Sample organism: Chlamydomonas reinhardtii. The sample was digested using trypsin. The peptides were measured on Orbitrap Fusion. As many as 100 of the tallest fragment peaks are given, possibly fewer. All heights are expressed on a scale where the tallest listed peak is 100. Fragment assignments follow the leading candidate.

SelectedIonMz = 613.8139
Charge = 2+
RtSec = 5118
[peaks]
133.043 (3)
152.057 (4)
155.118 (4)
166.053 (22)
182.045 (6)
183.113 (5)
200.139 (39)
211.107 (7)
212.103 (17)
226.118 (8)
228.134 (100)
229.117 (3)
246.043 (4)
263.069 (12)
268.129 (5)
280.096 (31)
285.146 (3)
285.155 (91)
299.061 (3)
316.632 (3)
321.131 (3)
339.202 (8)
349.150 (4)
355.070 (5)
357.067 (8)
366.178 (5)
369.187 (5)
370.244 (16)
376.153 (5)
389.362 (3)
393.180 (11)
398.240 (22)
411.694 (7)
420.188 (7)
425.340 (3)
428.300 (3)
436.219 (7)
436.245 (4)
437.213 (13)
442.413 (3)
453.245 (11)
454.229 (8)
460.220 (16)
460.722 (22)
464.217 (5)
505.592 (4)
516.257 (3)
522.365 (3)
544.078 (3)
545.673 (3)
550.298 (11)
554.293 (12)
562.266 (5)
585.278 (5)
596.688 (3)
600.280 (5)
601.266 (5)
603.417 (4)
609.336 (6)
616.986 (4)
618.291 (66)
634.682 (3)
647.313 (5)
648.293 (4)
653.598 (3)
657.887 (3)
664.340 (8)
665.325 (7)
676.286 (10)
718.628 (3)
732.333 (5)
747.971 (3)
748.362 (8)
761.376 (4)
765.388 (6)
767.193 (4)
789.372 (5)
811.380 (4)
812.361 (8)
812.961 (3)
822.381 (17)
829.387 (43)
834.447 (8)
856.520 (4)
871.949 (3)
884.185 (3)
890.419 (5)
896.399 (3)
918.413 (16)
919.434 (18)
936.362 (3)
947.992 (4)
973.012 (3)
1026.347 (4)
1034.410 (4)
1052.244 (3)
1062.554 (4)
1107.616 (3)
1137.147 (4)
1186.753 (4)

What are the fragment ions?
166.053 = y1 +M(+15.99), 280.096 = y2 +N, 393.180 = y3 +L, 464.217 = y4 +A, 618.291 = y6 +PG, 732.333 = y7 +N, 829.387 = y8 +P, 228.134 = b2 +NL, 285.155 = b3 +G, 398.240 = b4 +I, 609.336 = b6 +PN, 834.447 = b9 +PGA, 263.069 = y2-NH3, 376.153 = y3-NH3, 554.293 = y6-CH4SO, 601.266 = y6-NH3, 765.388 = y8-CH4SO, 812.361 = y8-NH3, 211.107 = b2-NH3, 268.129 = b3-NH3, 200.139 = a2, 370.244 = a4, 212.103 = internal PN, 226.118 = internal PGA, 339.202 = internal PGAL, 366.178 = internal PNPG, 437.213 = internal PNPGA, 453.245 = internal PGALN, 550.298 = internal PNPGAL

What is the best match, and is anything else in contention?
NLGIPNPGALNM(+15.99) (0.99)

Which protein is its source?
CR084 protein (CHLRE_10g458550v5, Q84X70), residues 146 to 157.

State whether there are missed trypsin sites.
No.

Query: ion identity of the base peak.
m/z 228.134 is assigned as b2, that is, the first 2 residues (NL), charge 1+.

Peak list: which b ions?
b2, b3, b4, b6 and b9.